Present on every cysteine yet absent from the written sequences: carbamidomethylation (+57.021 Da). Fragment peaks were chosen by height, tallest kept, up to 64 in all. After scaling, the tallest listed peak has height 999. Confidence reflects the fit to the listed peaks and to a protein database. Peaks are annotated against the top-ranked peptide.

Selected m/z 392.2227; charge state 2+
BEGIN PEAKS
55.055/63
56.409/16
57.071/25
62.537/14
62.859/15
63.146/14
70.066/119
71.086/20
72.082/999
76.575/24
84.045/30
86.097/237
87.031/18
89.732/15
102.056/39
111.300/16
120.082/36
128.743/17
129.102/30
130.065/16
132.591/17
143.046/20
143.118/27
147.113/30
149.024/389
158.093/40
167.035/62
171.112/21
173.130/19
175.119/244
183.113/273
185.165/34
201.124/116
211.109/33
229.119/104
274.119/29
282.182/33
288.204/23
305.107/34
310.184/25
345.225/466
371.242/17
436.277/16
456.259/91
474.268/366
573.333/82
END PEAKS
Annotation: 175.12 y1+; 288.20 y2+; 345.23 y3+; 474.27 y4+; 573.33 y5+; 211.11 b2+; 158.09 y1-NH3+; 456.26 y4-H2O+; 84.05 a1+; 183.11 a2+; 282.18 a3+; 143.12 int(GL-CO); 171.11 int(GL); 201.12 int(VE-CO); 229.12 int(VE); 72.08 immonium V; 86.10 immonium L/I; 102.06 immonium E
Candidate peptides:
1. [-17.0265]-QVVEGLR (0.99)
Mods: cyclisation to pyroglutamate on the N-terminus
Explained intensity: 74%
Bonds covered: 5 of 6
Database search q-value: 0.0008
From protein: glutaminase (SMACR_04670, A0A8S8ZTD2)
Observed mass: 782.431 Da
Residues the ladder does not order: Q1-V2

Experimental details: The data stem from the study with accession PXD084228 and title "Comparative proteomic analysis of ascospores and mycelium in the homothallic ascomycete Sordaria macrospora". Taxon: Sordaria macrospora. The study compares the proteomes of wild-type Sordaria macrospora sexual spores (ascospores) and vegetative mycelium to understand spore stress resistance. Three biological replicates per stage were analysed by label-free quantitative LC-MS after gel fractionation of each sample. The proteins were cleaved with trypsin. MS/MS on Q Exactive HF, fragmentation by HCD.